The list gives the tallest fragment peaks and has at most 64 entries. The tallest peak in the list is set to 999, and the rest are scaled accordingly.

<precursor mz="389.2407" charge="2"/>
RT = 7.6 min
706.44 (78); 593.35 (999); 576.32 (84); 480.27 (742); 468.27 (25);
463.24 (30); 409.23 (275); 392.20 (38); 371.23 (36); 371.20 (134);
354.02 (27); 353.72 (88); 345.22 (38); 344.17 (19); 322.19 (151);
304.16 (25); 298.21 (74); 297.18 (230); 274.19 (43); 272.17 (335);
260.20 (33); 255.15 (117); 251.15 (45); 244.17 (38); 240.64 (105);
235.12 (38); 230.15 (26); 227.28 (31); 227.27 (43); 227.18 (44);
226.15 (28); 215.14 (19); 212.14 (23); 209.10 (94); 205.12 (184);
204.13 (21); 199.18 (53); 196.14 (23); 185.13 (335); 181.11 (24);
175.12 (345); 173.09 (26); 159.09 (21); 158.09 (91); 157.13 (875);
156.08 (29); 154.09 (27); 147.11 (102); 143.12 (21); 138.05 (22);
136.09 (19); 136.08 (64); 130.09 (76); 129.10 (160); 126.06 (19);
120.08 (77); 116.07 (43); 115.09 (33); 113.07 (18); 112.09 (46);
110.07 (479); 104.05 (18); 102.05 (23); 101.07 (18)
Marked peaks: y1 +R 175.12; y2 +P 272.17; y3 +H 409.23; y4 +A 480.27; y4^2+ 240.64; y5 +L 593.35; y5^2+ 297.18; y6 +L 706.44; y6^2+ 353.72; b2 +AL 185.13; b3 +L 298.21; y1-17 158.09; y2-17 255.15; y3-17 392.20; y4-17 463.24; y5-17 576.32; a2 157.13; int. AH-28 181.11; int. LL-28 199.18; int. AH 209.10; int. LL 227.18; int. HP 235.12; int. LAH 322.19; immonium H 110.07; immonium R-17 112.09
Possible peptides:
1. ALLAHPR, probability 0.99
Calculated monoisotopic mass: 776.4657 Da
Error: +1.5 ppm
Intensity explained: 77%
Bond coverage: 6 of 6
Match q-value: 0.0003
Neutral mass: 776.467 Da
Peptide ends: one end was not made by the enzyme
Order taken from the database: none

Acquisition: Peptides were generated by digestion with trypsin. Fragmentation: HCD.